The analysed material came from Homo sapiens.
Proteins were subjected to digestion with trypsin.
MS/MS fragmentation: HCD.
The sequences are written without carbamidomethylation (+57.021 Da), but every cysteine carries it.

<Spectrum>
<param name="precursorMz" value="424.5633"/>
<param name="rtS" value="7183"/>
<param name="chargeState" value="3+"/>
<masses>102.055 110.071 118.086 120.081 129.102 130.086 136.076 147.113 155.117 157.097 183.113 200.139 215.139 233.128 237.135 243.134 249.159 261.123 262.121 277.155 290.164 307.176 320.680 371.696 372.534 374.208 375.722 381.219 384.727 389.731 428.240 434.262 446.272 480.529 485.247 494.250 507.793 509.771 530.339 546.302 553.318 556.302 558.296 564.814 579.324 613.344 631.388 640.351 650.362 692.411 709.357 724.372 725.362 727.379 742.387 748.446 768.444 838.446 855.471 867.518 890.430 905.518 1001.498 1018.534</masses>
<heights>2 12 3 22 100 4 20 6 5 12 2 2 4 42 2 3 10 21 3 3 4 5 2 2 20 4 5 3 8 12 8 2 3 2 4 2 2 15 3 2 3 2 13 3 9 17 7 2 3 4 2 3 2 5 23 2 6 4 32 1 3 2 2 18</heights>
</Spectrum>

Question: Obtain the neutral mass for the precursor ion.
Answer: Result 1270.668 Da; calc: (m/z − 1.00728) × 3.

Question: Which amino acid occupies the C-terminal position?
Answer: It is lysine (K).

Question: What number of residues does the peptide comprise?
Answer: The peptide has 10 residues.

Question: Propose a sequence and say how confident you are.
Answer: GVPYLEFRYK (0.99)

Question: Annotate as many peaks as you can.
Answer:
* 129.102 = a2
* 233.128 = PY-28 internal
* 855.471 = y6
* 742.387 = y5
* 120.081 = F immonium
* 261.123 = PY internal
* 136.076 = Y immonium
* 372.534 = y8^3
* 1018.534 = y7
* 613.344 = y4
* 509.771 = y7^2
* 558.296 = y8^2
* 157.097 = b2
* 249.159 = YL-28 internal
* 428.240 = y6^2
* 147.113 = y1
* 307.176 = y4^2
* 374.208 = PYL internal
* 838.446 = y6-17
* 130.086 = y1-17
* 215.139 = LE-28 internal
* 277.155 = YL internal
* 724.372 = y5-18
* 243.134 = LE internal
* 725.362 = y5-17
* 546.302 = LEFR internal
* 1001.498 = y7-17
* 371.696 = y5^2
* 102.055 = E immonium